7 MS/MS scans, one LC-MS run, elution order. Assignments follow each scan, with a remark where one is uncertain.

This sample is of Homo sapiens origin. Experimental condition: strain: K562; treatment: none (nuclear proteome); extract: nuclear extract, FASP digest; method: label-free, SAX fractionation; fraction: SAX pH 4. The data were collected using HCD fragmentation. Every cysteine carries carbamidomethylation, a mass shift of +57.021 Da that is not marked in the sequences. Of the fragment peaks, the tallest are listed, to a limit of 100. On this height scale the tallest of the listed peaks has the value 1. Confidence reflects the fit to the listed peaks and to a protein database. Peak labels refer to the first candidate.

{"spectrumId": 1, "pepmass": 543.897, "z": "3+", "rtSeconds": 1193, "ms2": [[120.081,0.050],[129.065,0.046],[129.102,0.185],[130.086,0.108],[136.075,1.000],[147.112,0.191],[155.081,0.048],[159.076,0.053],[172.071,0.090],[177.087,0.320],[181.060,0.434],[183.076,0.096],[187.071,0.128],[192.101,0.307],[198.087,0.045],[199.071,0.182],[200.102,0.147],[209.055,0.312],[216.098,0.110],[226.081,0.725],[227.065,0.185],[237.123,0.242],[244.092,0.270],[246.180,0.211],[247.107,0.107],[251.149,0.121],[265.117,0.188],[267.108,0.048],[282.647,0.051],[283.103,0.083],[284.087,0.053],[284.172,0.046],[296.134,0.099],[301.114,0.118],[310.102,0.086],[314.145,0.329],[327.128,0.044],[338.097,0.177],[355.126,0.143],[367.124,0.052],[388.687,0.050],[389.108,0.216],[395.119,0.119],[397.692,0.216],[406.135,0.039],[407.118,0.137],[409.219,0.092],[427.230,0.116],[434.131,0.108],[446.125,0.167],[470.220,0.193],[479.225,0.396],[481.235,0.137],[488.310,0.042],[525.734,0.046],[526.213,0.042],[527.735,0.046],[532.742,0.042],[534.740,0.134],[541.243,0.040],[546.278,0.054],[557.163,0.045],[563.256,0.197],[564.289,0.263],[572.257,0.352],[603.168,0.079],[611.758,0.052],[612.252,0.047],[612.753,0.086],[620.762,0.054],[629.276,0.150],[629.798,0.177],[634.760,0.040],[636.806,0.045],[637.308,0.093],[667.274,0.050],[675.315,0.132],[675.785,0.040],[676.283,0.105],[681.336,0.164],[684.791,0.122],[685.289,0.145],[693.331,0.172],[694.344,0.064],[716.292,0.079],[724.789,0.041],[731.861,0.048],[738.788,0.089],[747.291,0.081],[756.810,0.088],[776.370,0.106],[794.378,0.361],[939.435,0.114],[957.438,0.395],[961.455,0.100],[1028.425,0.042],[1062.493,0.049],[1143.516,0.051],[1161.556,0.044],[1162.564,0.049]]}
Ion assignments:
m/z 177.087: y2+
m/z 314.145: y3+
m/z 427.230: y4+
m/z 564.289: y5+
m/z 282.647: y5++
m/z 693.331: y6+
m/z 794.378: y7+
m/z 397.692: y7++
m/z 957.438: y8+
m/z 479.225: y8++
m/z 572.257: y10++
m/z 629.276: y11++
m/z 244.092: b2+
m/z 159.076: y2-H2O+
m/z 296.134: y3-H2O+
m/z 409.219: y4-H2O+
m/z 546.278: y5-H2O+
m/z 675.315: y6-H2O+
m/z 776.370: y7-H2O+
m/z 388.687: y7-H2O++
m/z 939.435: y8-H2O+
m/z 470.220: y8-H2O++
m/z 534.740: y9-H2O++
m/z 563.256: y10-H2O++
m/z 620.762: y11-NH3++
m/z 684.791: y12-H2O++
m/z 685.289: y12-NH3++
m/z 226.081: b2-H2O+
m/z 227.065: b2-NH3+
m/z 355.126: b3-H2O+
m/z 216.098: a2+
m/z 172.071: internal NG
m/z 187.071: internal GE
m/z 237.123: internal YT-CO
m/z 247.107: internal YT-H2O
m/z 251.149: internal HL
m/z 265.117: internal YT
m/z 267.108: internal EH
m/z 283.103: internal ENG-H2O
m/z 301.114: internal ENG
m/z 136.075: immonium Y
Assignment: Q(deam)NENGEYTEHLHSA
Match probability: 80%
Other contenders: QN(deam)ENGEYTEHLHSA (confidence 15%)
Same sequence; the site is what is uncertain.

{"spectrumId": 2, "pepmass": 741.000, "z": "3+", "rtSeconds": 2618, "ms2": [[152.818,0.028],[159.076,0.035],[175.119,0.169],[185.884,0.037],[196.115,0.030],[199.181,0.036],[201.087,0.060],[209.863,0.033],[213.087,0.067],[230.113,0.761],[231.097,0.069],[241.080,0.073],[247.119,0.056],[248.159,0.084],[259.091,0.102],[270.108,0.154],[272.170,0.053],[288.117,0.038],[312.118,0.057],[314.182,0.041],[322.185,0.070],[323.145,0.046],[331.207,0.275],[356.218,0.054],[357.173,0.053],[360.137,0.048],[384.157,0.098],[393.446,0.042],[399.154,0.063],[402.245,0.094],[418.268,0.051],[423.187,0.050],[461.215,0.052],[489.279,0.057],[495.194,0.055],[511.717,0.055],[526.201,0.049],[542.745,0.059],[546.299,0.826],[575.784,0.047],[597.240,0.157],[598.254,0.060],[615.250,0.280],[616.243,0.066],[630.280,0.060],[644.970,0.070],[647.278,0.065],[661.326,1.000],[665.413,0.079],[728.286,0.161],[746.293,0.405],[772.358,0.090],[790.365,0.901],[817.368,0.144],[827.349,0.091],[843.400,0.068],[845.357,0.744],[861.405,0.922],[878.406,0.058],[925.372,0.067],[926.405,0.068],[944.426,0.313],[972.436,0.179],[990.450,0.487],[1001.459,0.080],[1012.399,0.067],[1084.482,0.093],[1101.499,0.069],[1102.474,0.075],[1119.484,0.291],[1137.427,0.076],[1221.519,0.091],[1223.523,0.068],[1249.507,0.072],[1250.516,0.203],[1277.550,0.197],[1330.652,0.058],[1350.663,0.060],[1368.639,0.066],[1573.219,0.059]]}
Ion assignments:
m/z 175.119: y1+
m/z 331.207: y3+
m/z 402.245: y4+
m/z 489.279: y5+
m/z 546.299: y6+
m/z 661.326: y7+
m/z 790.365: y8+
m/z 861.405: y9+
m/z 990.450: y10+
m/z 1119.484: y11+
m/z 1277.550: y13+
m/z 615.250: b5+
m/z 746.293: b6+
m/z 845.357: b7+
m/z 423.187: b7++
m/z 944.426: b8+
m/z 1001.459: b9+
m/z 314.182: y3-NH3+
m/z 772.358: y8-H2O+
m/z 843.400: y9-H2O+
m/z 972.436: y10-H2O+
m/z 1102.474: y11-NH3+
m/z 630.280: y13-H2O++
m/z 526.201: b4-H2O+
m/z 597.240: b5-H2O+
m/z 728.286: b6-H2O+
m/z 827.349: b7-H2O+
m/z 926.405: b8-H2O+
m/z 1084.482: b10-H2O+
m/z 542.745: b10-H2O++
m/z 817.368: a7+
m/z 159.076: internal GT
m/z 201.087: internal EA
m/z 213.087: internal TE-H2O
m/z 231.097: internal TE
m/z 241.080: internal EE-H2O
m/z 259.091: internal EE
m/z 270.108: internal GTE-H2O
m/z 288.117: internal GTE
m/z 323.145: internal HNA
m/z 360.137: internal TEE
Assignment: EYHNAMVVGTEEAEDGSAGVR
Match probability: 99%
Chemical formula: C91H141N27O36S
Monoisotopic mass: 2219.9753 Da
Matched intensity: 74%

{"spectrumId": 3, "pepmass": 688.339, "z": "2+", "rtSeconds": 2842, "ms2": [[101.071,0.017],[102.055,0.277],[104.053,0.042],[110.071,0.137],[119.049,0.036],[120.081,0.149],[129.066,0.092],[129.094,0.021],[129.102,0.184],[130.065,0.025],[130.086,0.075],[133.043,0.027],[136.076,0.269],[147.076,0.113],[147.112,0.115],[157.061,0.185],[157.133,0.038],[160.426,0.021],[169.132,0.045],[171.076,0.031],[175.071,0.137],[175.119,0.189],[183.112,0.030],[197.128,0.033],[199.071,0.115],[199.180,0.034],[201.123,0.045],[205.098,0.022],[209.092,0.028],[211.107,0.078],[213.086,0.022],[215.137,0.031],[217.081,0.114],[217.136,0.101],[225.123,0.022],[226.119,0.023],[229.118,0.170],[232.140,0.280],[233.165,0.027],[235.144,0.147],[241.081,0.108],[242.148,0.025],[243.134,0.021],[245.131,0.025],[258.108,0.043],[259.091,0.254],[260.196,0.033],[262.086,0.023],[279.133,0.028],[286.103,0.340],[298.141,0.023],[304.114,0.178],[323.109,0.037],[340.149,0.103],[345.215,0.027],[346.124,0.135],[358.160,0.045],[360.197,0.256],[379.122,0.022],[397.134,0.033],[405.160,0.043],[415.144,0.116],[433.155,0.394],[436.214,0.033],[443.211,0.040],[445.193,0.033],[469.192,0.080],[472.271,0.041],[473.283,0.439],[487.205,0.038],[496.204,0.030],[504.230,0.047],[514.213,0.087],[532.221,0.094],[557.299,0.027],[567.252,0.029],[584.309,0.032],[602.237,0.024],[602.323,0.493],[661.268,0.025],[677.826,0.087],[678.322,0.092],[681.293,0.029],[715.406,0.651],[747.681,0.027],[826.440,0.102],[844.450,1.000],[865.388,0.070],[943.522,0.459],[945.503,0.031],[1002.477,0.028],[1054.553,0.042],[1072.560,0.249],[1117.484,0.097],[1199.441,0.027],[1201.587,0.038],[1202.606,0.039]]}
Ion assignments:
m/z 175.119: y1+
m/z 232.140: y2+
m/z 360.197: y3+
m/z 473.283: y4+
m/z 602.323: y5+
m/z 715.406: y6+
m/z 844.450: y7+
m/z 943.522: y8+
m/z 472.271: y8++
m/z 1072.560: y9+
m/z 1201.587: y10+
m/z 175.071: b2+
m/z 304.114: b3+
m/z 433.155: b4+
m/z 532.221: b5+
m/z 661.268: b6+
m/z 584.309: y5-H2O+
m/z 826.440: y7-H2O+
m/z 1054.553: y9-H2O+
m/z 157.061: b2-H2O+
m/z 286.103: b3-H2O+
m/z 415.144: b4-H2O+
m/z 514.213: b5-H2O+
m/z 147.076: a2+
m/z 405.160: a4+
m/z 504.230: a5+
m/z 199.071: internal SE-H2O
m/z 201.123: internal EV-CO
m/z 211.107: internal EV-H2O
m/z 215.137: internal EL-CO
m/z 217.081: internal SE
m/z 225.123: internal EL-H2O
m/z 229.118: internal EV
m/z 241.081: internal EE-H2O
m/z 242.148: internal LQ
m/z 243.134: internal EL
m/z 259.091: internal EE
m/z 340.149: internal EEV-H2O
m/z 346.124: internal SEE
m/z 358.160: internal EEV
m/z 445.193: internal SEEV
m/z 487.205: internal EEVE
m/z 101.071: immonium Q
m/z 102.055: immonium E
Assignment: SSEEVELELQGR
Match probability: 99%
Chemical formula: C56H94N16O24
Monoisotopic mass: 1374.6627 Da
Matched intensity: 73%

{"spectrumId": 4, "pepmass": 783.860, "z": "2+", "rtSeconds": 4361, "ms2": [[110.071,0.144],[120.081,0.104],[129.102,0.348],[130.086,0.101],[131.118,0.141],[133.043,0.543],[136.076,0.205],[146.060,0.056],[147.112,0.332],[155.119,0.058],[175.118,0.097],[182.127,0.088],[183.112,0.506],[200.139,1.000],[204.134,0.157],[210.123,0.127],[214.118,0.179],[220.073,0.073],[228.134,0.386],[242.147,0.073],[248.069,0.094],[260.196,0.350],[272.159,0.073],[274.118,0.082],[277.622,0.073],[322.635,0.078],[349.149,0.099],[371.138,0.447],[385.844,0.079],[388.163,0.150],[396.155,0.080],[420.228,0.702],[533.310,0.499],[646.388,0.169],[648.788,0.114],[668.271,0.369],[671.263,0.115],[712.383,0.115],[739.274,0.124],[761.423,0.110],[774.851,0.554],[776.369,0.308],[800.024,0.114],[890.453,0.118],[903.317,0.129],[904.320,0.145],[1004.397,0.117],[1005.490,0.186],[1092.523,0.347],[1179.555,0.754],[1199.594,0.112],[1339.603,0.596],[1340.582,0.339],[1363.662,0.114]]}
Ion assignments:
m/z 147.112: y1+
m/z 260.196: y2+
m/z 420.228: y3+
m/z 533.310: y4+
m/z 646.388: y5+
m/z 761.423: y6+
m/z 890.453: y7+
m/z 1005.490: y8+
m/z 1092.523: y9+
m/z 1179.555: y10+
m/z 228.134: b2+
m/z 388.163: b3+
m/z 129.102: y1-H2O+
m/z 130.086: y1-NH3+
m/z 210.123: b2-H2O+
m/z 371.138: b3-NH3+
m/z 903.317: b8-H2O+
m/z 200.139: a2+
m/z 774.851: precursor-H2O++
m/z 220.073: internal CS-CO
m/z 248.069: internal CS
m/z 133.043: immonium C(cam)
m/z 904.320: b8-H2O+ iso1
Assignment: QVCSSDEDILCLK
Match probability: 99%
Chemical formula: C63H107N17O25S2
Monoisotopic mass: 1565.7065 Da
Matched intensity: 61%

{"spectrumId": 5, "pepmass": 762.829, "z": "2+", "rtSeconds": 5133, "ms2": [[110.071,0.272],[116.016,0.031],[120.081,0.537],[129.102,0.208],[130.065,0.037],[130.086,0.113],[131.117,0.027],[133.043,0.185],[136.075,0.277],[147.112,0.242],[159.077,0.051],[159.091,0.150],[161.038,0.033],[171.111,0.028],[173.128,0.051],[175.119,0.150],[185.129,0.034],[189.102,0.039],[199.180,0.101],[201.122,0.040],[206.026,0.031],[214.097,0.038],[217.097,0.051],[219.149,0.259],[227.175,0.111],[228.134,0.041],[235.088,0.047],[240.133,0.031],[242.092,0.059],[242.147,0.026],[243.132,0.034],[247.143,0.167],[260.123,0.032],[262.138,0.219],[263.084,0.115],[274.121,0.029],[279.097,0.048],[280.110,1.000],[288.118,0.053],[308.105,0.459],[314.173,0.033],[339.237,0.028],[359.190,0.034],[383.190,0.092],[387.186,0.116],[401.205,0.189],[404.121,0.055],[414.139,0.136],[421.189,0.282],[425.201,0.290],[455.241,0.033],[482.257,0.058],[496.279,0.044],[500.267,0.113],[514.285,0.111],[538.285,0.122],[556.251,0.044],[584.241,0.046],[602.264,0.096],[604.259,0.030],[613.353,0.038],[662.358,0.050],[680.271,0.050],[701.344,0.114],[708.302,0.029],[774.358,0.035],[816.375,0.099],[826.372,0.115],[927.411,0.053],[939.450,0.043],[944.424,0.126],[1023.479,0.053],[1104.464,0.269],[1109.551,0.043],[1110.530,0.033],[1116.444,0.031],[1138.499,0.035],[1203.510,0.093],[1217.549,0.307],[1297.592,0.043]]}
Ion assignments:
m/z 147.112: y1+
m/z 262.138: y2+
m/z 425.201: y3+
m/z 538.285: y4+
m/z 701.344: y5+
m/z 816.375: y6+
m/z 944.424: y7+
m/z 1104.464: y8+
m/z 1217.549: y9+
m/z 308.105: b2+
m/z 421.189: b3+
m/z 129.102: y1-H2O+
m/z 130.086: y1-NH3+
m/z 927.411: y7-NH3+
m/z 133.043: a1+
m/z 280.110: a2+
m/z 274.121: internal LC
m/z 279.097: internal DY
m/z 404.121: internal CQD
m/z 120.081: immonium F
m/z 136.075: immonium Y
Assignment: CFLCQDYIYDK
Match probability: 99%
Chemical formula: C68H97N15O21S2
Monoisotopic mass: 1523.6425 Da
Matched intensity: 56%

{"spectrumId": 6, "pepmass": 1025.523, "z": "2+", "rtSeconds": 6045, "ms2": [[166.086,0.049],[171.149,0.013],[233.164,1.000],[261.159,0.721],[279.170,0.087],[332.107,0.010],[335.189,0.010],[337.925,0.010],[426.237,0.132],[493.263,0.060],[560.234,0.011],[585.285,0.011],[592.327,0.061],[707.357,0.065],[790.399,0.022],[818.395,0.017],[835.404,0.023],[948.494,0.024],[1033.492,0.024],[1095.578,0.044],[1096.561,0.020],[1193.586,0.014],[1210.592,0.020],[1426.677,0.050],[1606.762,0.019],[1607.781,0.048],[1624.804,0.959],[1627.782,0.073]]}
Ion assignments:
m/z 335.189: y3+
m/z 493.263: y5+
m/z 592.327: y6+
m/z 707.357: y7+
m/z 835.404: y8+
m/z 948.494: y9+
m/z 1095.578: y10+
m/z 1210.592: y11+
m/z 1426.677: y13+
m/z 1624.804: y15+
m/z 818.395: y8-NH3+
m/z 1193.586: y11-NH3+
m/z 1607.781: y15-NH3+
m/z 1627.782: b14-NH3+
m/z 233.164: internal FL-CO
m/z 261.159: internal FL
m/z 332.107: internal SED
Assignment: (ac)-NIRVVSEDFLQDVSASTK
Match probability: 99%
Chemical formula: C88H144N24O32
Monoisotopic mass: 2049.0378 Da
Matched intensity: 89%

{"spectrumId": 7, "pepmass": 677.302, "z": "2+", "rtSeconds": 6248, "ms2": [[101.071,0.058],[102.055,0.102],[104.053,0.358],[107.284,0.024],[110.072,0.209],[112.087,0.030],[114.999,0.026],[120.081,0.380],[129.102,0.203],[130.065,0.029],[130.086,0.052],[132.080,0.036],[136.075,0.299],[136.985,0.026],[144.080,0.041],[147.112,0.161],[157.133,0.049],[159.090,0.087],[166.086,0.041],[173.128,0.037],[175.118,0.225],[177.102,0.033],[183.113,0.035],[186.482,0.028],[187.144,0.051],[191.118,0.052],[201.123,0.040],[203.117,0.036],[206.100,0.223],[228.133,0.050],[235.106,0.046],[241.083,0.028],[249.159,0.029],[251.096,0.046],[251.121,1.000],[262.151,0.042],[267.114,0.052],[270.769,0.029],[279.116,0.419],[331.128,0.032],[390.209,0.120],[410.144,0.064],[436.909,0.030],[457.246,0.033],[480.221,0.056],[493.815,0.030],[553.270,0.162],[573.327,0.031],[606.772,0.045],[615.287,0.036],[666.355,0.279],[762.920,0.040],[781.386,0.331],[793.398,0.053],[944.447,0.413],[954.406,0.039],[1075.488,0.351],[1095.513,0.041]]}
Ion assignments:
m/z 175.118: y1+
m/z 262.151: y2+
m/z 390.209: y3+
m/z 553.270: y4+
m/z 666.355: y5+
m/z 781.386: y6+
m/z 944.447: y7+
m/z 1075.488: y8+
m/z 279.116: b2+
m/z 251.121: a2+
m/z 101.071: immonium Q
m/z 104.053: immonium M
m/z 112.087: immonium R-NH3
m/z 120.081: immonium F
m/z 136.075: immonium Y
Assignment: MFMYDLYQSR
Match probability: 99%
Chemical formula: C61H88N14O17S2
Monoisotopic mass: 1352.5893 Da
Matched intensity: 65%